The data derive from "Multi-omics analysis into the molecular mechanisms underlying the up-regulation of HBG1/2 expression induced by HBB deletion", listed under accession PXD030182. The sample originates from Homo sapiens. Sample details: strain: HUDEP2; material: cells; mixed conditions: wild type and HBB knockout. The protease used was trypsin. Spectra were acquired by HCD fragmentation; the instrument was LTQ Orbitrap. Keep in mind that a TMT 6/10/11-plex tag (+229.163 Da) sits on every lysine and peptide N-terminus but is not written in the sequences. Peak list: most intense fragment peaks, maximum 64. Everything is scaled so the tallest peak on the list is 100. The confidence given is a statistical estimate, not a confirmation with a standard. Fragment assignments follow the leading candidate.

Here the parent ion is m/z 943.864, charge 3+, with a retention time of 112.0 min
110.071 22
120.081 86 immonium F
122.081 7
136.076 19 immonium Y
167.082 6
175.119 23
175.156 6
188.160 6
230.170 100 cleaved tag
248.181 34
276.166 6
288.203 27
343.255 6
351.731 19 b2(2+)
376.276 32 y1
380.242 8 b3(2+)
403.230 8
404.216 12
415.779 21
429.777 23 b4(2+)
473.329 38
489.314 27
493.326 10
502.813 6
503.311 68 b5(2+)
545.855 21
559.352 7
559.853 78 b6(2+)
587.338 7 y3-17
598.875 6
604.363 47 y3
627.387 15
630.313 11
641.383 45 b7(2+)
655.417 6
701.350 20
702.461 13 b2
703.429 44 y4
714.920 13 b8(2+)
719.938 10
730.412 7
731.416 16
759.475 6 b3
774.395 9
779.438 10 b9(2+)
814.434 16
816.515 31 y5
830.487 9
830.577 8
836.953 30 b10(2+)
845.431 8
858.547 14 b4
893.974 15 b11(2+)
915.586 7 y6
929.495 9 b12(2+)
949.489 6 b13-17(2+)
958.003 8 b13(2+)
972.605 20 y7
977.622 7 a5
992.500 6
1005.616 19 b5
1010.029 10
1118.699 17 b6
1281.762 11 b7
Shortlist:
1. KDGVFLYFEDNAGVIVNNK - 99%
Molecular formula: C122[13C]12H208N27[15N]3O36 | Bond coverage: 16 of 18 | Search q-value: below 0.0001 | Protein: Large ribosomal subunit protein uL14 (RPL23, P62829) | Measured neutral mass: 2828.570 Da | Residues whose order the peaks leave open: K1-D2